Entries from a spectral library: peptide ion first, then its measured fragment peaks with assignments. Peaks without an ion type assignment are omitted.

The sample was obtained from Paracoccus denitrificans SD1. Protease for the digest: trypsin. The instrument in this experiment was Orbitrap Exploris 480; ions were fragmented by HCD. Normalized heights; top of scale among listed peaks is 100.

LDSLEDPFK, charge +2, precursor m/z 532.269
950.445(25) <y8>
932.438(6) <y8-H2O>
835.419(35) <y7>
748.387(7) <y6>
635.304(13) <y5>
617.295(2) <y5-H2O>
506.262(9) <y4>
445.194(2) <DSLE internal>
391.234(49) <y3>
373.222(2) <y3-H2O>
316.151(6) <b3>
298.140(6) <b3-H2O>
294.181(5) <y2>
245.129(6) <PF internal>
229.118(27) <b2>
217.134(3) <PF-CO internal>
201.123(29) <a2>
147.113(9) <y1>
130.086(3) <y1-NH3>
129.102(8) <y1-H2O>
120.081(3) <Imm-F>
86.097(100) <Imm-L/I>
84.081(4) <Imm-K-NH3>
Probability correct: 0.99

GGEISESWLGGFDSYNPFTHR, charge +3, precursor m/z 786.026
1510.710(22) <y13>
1397.627(87) <y12>
1340.603(21) <y11>
1283.583(12) <y10>
1136.514(29) <y9>
1021.484(30) <y8>
1000.952(48) <y17^2+ isotope>
1000.449(35) <y17^2+>
991.945(9) <y17-NH3^2+>
956.935(12) <y16^2+>
948.424(10) <y16-NH3^2+>
934.455(16) <y7>
892.414(20) <y15^2+>
848.896(19) <y14^2+>
771.391(28) <y6>
755.858(32) <y13^2+>
699.314(37) <y12^2+>
670.802(9) <y11^2+>
657.346(67) <y5>
642.291(8) <y10^2+>
413.226(16) <y3>
403.161(7) <ESW internal>
357.179(9) <b4>
329.181(22) <y5^2+>
304.114(10) <SES internal>
274.119(25) <SW internal>
246.125(8) <SW-CO internal>
244.093(100) <b3>
217.081(8) <SE internal>
216.098(10) <a3>
201.123(9) <IS internal>
187.071(11) <GE internal>
175.119(21) <y1>
Probability correct: 0.99